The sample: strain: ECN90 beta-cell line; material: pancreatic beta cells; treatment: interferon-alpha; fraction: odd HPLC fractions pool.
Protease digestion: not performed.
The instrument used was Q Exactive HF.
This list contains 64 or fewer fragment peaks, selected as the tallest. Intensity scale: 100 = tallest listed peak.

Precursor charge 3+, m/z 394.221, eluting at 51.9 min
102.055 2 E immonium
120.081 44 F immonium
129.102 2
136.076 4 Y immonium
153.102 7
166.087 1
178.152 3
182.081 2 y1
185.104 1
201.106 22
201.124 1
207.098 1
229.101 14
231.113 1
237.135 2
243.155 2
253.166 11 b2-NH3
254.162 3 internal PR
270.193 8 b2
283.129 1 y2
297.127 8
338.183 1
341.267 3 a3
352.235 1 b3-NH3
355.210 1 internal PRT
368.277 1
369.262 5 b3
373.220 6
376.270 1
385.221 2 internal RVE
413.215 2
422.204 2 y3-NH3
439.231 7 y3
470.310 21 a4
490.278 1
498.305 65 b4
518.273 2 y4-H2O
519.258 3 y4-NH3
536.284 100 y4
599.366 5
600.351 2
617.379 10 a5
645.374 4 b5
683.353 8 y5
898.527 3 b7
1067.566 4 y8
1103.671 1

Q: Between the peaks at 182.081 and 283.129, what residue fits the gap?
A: Measured gap 101.048 versus residue mass 101.048: a match to threonine (T).

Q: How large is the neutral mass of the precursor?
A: It is 1179.641 Da, since (m/z − 1.00728) × 3 gives that value.

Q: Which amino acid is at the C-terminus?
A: Tyrosine, written Y.

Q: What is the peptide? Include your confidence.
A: LRVEFPRTY
Confidence: confident

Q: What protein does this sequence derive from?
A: Serine/arginine-rich splicing factor 9 (SRSF9, Q13242), residues 82 to 90.

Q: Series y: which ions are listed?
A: y1, y2, y3, y4, y5 and y8.